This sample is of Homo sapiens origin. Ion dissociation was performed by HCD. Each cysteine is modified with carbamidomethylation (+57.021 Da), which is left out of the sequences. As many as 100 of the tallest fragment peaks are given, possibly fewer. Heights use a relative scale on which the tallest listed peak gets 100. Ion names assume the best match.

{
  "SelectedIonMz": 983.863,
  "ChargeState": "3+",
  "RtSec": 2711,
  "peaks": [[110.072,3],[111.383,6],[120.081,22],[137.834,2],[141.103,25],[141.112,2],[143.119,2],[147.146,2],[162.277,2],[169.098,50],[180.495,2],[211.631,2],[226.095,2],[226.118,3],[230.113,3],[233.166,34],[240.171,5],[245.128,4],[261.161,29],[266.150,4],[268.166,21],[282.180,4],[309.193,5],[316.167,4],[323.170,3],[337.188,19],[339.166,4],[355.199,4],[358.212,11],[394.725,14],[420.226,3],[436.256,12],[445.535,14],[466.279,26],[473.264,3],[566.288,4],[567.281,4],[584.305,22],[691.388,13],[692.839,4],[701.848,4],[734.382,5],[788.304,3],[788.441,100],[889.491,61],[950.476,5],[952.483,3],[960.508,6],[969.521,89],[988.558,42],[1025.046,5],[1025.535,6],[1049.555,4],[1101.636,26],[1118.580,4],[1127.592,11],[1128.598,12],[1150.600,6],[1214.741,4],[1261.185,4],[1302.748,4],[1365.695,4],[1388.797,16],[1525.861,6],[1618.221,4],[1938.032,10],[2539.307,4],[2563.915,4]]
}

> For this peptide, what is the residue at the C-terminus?
Arginine, symbol R.

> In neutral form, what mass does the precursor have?
The m/z less the proton mass (1.00728), all multiplied by 3, is 2948.567 Da.

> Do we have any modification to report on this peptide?
No modifications to list.

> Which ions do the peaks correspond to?
  110.072 immonium H
  120.081 immonium F
  141.103 internal PA-CO
  169.098 internal PA
  226.118 internal QP
  230.113 internal TQ
  233.166 a2
  245.128 internal FP
  261.161 b2
  266.150 internal PAP
  268.166 internal PAV
  316.167 internal FPA
  323.170 internal QPP
  337.188 internal PAPA
  355.199 internal PAVS
  358.212 b3
  394.725 y7++
  420.226 internal PPQP
  436.256 internal PAPAV
  466.279 y4
  584.305 internal PAVSTQ
  691.388 y6
  788.441 y7
  889.491 y8
  960.508 y18-H2O++
  969.521 y18++
  988.558 y9
  1025.046 y19-NH3++
  1101.636 y10
  1118.580 y21-H2O++
  1127.592 y21++
  1214.741 y11
  1261.185 y24++
  1388.797 y13
  1525.861 y14
  1938.032 y18

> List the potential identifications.
IFPAPAVSTQPPSMHSSLLVTPPQPPPR - very strong